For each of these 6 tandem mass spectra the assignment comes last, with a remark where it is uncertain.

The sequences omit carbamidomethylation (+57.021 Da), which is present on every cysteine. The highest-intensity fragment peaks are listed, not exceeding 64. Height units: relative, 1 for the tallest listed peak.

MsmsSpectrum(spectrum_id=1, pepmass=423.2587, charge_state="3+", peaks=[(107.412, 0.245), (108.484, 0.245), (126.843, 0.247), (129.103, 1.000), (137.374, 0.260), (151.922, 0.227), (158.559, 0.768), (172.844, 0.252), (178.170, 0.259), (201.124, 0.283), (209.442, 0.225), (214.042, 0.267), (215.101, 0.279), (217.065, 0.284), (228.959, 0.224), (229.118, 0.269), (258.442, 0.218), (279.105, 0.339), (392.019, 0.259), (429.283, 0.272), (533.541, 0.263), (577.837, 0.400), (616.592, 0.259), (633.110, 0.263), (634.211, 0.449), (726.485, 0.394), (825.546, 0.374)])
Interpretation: LDDVVALIKGPK
Assignment confidence: 90%
Ions assigned:
129.10  y(1)-H2O
201.12  a(2)
229.12  b(2)
429.28  y(4)
577.84  y(11) 2+
726.49  y(7)
825.55  y(8)

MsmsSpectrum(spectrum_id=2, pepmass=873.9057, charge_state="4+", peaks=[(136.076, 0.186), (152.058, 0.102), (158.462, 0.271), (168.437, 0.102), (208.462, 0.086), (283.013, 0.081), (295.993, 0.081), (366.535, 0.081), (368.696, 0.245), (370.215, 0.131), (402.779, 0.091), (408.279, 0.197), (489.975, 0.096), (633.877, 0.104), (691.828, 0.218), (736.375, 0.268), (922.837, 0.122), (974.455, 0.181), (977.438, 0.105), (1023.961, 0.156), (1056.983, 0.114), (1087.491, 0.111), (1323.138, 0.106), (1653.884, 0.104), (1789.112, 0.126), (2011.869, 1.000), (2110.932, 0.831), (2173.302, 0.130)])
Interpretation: LSDFKSNEYANLVGGERYEPDEENPM(+15.99)LGFR
Assignment confidence: 60%
Ions assigned:
136.08  Imm-Y
368.70  y(6) 2+
691.83  b(12) 2+
736.38  y(6)
2011.87  y(17)
2110.93  y(18)

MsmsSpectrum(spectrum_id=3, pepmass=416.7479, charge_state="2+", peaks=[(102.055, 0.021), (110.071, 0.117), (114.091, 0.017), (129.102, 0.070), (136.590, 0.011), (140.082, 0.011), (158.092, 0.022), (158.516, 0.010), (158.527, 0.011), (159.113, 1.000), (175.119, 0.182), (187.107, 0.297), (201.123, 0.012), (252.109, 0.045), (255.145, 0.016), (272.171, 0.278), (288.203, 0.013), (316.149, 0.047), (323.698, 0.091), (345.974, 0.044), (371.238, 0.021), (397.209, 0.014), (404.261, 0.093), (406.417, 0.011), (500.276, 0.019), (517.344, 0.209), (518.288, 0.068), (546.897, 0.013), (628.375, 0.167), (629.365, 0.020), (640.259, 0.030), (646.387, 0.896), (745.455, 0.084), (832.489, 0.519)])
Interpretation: SVELTRK
Assignment confidence: 90%
Ions assigned:
102.06  Imm-E
129.10  y(1)-H2O
159.11  a(2)
187.11  b(2)
316.15  b(3)
323.70  y(5) 2+
371.24  int LTR
404.26  y(3)
517.34  y(4)
628.38  y(5)-H2O
629.37  y(5)-NH3
646.39  y(5)
745.46  y(6)
832.49  parent

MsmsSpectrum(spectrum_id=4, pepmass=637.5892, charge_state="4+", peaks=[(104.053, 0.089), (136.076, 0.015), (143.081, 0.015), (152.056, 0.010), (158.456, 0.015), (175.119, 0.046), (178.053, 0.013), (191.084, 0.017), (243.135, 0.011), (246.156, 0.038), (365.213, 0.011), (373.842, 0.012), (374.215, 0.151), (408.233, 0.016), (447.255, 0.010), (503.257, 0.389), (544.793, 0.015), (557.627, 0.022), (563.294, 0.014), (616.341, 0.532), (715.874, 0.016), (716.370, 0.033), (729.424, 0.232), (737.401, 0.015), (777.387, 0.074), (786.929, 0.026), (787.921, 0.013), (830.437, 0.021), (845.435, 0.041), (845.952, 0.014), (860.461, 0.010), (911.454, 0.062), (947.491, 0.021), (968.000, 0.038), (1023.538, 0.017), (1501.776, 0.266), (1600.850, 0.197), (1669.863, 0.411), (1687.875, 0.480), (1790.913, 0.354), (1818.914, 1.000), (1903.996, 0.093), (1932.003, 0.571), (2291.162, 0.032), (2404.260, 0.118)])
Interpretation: AAITAAYRRPETEAVSMLLEQAR
Assignment confidence: 99%
Ions assigned:
104.05  Imm-M
136.08  Imm-Y
143.08  b(2)
175.12  y(1)
243.14  int LE
246.16  y(2)
365.21  y(6) 2+
374.22  y(3)
503.26  y(4)
563.29  b(16) 3+
616.34  y(5)
715.87  b(13) 2+
729.42  y(6)
860.46  y(7)
947.49  y(8)
1501.78  b(14)
1600.85  b(15)
1669.86  b(16)-H2O
1687.88  b(16)
1790.91  a(17)
1818.91  b(17)
1904.00  a(18)
1932.00  b(18)

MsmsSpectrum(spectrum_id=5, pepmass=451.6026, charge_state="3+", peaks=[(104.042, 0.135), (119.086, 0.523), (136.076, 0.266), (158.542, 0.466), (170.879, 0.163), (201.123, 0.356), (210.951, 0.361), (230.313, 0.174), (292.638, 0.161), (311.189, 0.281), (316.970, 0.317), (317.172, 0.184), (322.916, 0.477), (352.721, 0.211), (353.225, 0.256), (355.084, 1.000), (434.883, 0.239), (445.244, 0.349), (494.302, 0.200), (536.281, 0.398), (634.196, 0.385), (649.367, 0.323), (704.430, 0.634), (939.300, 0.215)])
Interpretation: DLVHAIPLYAIK
Assignment confidence: 90%
Ions assigned:
136.08  Imm-Y
201.12  a(2)
352.72  y(6) 2+
445.24  int PLYA
494.30  y(4)
536.28  b(5)
649.37  b(6)
704.43  y(6)

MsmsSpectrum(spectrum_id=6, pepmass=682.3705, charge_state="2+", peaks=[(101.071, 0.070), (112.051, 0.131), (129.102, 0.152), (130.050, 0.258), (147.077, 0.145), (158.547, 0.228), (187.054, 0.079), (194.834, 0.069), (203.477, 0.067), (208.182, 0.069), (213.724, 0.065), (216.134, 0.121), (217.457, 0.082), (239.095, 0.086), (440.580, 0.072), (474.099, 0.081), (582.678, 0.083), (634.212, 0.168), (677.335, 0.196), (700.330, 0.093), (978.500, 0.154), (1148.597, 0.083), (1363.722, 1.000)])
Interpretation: SKGLTVTPYQNR
Assignment confidence: 90%
Ions assigned:
101.07  Imm-Q
216.13  b(2)
677.34  y(5)
978.50  y(8)
1148.60  y(10)

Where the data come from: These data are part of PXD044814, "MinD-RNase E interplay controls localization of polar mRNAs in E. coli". Source organism: Escherichia coli. Protease used: trypsin. The instrument in this experiment was Q Exactive Plus. Multiply charged fragments may be listed at their singly charged m/z, since the data were charge-deconvoluted.